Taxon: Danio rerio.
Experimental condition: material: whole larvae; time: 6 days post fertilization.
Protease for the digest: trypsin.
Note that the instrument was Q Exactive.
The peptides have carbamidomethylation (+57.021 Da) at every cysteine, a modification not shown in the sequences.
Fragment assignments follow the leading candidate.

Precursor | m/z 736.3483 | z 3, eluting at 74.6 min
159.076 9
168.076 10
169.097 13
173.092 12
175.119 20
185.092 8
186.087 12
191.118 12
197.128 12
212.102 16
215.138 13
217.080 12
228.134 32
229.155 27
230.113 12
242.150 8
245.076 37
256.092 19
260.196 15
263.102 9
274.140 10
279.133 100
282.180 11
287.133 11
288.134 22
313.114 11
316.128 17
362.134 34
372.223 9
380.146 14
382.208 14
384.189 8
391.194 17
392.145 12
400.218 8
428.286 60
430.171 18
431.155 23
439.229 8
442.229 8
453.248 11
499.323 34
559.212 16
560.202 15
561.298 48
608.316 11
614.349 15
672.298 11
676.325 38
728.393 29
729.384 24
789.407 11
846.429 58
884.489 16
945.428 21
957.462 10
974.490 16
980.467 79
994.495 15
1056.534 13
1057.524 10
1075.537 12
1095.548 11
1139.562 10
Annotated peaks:
mz,ion
980.467,y20-H2O++
846.429,y8+
561.298,y5+
676.325,y6+
175.119,y1+
391.194,y3+
974.490,y9+
212.102,b3-H2O+
382.208,b5-H2O+
230.113,b3+
1075.537,y10+
453.248,b6-H2O+
789.407,y7+
287.133,b4+
1057.524,y10-H2O+
957.462,y9-NH3+
159.076,b2+
372.223,a5+
242.150,int AGL
400.218,b5+
First choice: GTAGLAGTDGETTTQGLDGLSER
Certainty: probable, 90%
Also possible: n/a
Mods: none
Chemical formula: C88H147N27O39
Calculated mass: 2206.0349 Da
Explained intensity: 33%
Bonds covered: 12 of 22
Protein match: Fructose-bisphosphate aldolase B (aldob, Q8JH71)
Order not shown by the fragments: G1-T2, A6-T13, G19-L20, S21-E22